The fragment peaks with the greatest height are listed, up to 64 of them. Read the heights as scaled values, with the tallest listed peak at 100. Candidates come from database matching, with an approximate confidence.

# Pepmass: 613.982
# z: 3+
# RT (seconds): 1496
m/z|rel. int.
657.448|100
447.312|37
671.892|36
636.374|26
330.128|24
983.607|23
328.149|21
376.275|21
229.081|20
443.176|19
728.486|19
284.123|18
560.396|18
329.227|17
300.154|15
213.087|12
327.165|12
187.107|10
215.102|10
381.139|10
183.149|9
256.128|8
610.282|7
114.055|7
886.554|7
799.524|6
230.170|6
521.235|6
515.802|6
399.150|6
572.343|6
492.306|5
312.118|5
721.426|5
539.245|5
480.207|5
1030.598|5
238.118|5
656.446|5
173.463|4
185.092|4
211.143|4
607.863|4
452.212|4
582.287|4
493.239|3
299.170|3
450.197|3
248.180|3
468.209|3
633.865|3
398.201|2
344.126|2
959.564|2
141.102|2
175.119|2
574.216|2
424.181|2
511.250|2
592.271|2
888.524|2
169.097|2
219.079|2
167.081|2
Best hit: (ac)-ADVDMPDAPSAAPLAK(tmt) (prob. 0.99)
PTMs: acetylation on the N-terminus and a TMT 6/10/11-plex tag on K16
Chemical formula: C77[13C]4H131N18[15N]O27S
Theoretical neutral mass: 1838.9287 Da
Matched intensity: 74%
Cleavages seen: 13 of 15
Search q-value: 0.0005
Source protein: Zinc finger RING-H2-type domain-containing protein (CTHT_0023610, G0S503)
Species: Chaetomium thermophilum
Measured neutral mass: 1838.924 Da
Residues the ladder does not order: P6-A8
Marked peaks: 376.275 -> y1 | 447.312 -> y2 | 560.396 -> y3 | 657.448 -> y4 | 329.227 -> y4²⁺ | 728.486 -> y5 | 799.524 -> y6 | 886.554 -> y7 | 983.607 -> y8 | 492.306 -> y8²⁺ | 633.865 -> y11²⁺ | 114.055 -> b1 | 229.081 -> b2 | 328.149 -> b3 | 443.176 -> b4 | 574.216 -> b5 | 300.154 -> a3 | 141.102 -> int(AP-CO) | 167.081 -> int(PS-H2O) | 169.097 -> int(AP) | 183.149 -> int(PL-CO) | 185.092 -> int(PS) | 187.107 -> int(DV-CO) | 211.143 -> int(PL) | 213.087 -> int(PD) | 215.102 -> int(DV) | 238.118 -> int(APS-H2O) | 256.128 -> int(APS) | 284.123 -> int(PDA) | 327.165 -> int(APSA) | 330.128 -> int(DVD) | 344.126 -> int(DMP) | 468.209 -> int(PDAPS) | 539.245 -> int(PDAPSA) | 230.170 -> whole tag

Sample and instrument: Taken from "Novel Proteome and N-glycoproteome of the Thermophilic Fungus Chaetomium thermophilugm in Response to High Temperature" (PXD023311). Taxon: Thermochaetoides thermophila. Sample conditions: strain: CGMCC 3.17990; material: mycelium; medium: CCM medium; time: 3 days growth; temperature: 30, 50 and 55 °C mixed in one TMT set; fraction: 5. Proteolysis: trypsin. For these measurements the instrument was Q Exactive Plus and fragmentation was done by HCD.